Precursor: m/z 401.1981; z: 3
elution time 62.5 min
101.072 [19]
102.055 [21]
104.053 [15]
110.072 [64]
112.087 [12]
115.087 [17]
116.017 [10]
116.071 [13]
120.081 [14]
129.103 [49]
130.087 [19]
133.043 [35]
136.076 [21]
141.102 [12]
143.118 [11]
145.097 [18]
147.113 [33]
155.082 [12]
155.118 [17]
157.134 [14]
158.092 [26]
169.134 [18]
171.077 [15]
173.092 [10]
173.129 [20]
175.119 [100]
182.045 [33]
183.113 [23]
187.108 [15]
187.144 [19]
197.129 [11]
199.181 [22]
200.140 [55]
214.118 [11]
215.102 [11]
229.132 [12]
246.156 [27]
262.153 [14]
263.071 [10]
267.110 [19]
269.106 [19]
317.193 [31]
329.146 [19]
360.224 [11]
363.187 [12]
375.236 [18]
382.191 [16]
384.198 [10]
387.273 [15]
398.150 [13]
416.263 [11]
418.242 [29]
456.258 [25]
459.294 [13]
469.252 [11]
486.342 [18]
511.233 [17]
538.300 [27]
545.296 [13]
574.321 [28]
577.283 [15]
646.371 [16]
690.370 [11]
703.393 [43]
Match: LMHELC(cam)TAAR, 99%
PTMs: carbamidomethylation on C6
Monoisotopic mass: 1200.5743 Da
Explained intensity: 31%
Bonds covered: 6 of 9
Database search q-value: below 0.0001
From protein: 4-hydroxy-tetrahydrodipicolinate synthase (dapA_2, A0ABR4R9T3)
Species: Bordetella bronchiseptica
Order not shown by the fragments: L1-H3, L5-C6
Ions assigned: 175.119: y1, 246.156: y2, 317.193: y3, 418.242: y4, 382.191: b3, 511.233: b4, 158.092: y1-NH3, 229.132: y2-NH3, 398.150: internal-MHE, 102.055: immonium E, 104.053: immonium M, 110.072: immonium H, 112.087: immonium R-NH3, 133.043: immonium C(cam)

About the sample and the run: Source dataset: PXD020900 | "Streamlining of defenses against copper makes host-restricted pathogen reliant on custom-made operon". The analysed material came from Bordetella bronchiseptica. Sample conditions: material: cells; medium: Stainer-Scholte medium. The protease used was trypsin. The data come from Q Exactive.